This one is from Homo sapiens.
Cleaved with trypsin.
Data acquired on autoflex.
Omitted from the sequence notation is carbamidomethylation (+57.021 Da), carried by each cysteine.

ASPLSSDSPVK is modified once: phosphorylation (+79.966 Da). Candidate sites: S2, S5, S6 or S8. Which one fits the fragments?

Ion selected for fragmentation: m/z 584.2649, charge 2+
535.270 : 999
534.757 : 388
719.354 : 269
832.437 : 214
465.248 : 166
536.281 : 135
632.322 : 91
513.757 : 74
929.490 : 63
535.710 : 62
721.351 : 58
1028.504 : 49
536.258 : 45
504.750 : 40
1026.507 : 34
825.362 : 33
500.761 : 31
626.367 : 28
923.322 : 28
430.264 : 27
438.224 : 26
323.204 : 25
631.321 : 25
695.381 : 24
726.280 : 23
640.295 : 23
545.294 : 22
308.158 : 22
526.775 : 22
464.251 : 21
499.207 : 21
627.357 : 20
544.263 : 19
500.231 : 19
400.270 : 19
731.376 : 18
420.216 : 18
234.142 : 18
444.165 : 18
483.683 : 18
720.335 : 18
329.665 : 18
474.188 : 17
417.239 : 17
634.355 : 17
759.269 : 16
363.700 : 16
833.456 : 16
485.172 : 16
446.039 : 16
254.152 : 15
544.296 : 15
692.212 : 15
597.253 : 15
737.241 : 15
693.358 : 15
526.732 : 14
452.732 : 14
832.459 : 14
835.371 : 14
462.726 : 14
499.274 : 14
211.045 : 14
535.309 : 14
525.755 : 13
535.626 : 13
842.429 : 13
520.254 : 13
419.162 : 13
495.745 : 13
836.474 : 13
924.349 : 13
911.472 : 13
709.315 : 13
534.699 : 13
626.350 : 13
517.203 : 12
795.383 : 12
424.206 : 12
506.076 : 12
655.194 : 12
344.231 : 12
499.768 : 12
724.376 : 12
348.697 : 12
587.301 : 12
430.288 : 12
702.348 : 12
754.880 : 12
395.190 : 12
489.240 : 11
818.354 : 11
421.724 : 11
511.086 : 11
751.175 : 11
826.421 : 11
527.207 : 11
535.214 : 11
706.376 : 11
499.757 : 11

S2 is the site: AS(ph)PLSSDSPVK. Putting the modification on S2 matches y9++ at 465.248, y7 at 719.354 and y8 at 832.437; putting it on S5 does not. There is a fit between y9++ at 465.248, y7 at 719.354 and y8 at 832.437 and S2, and none between y9++ at 465.248, y7 at 719.354 and y8 at 832.437 and S6. With the modification on S2 there is a fit to y9++ at 465.248, y7 at 719.354 and y8 at 832.437; with it on S8 there is not.

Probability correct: 99%
Fragment assignments: 211.045 = a2, 430.264 = y4, 465.248 = y9++, 499.757 = y10-H3PO4++, 500.231 = PLSSD internal, 545.294 = y5, 632.322 = y6, 640.295 = b7-H3PO4, 719.354 = y7, 832.437 = y8, 911.472 = y9-H2O, 929.490 = y9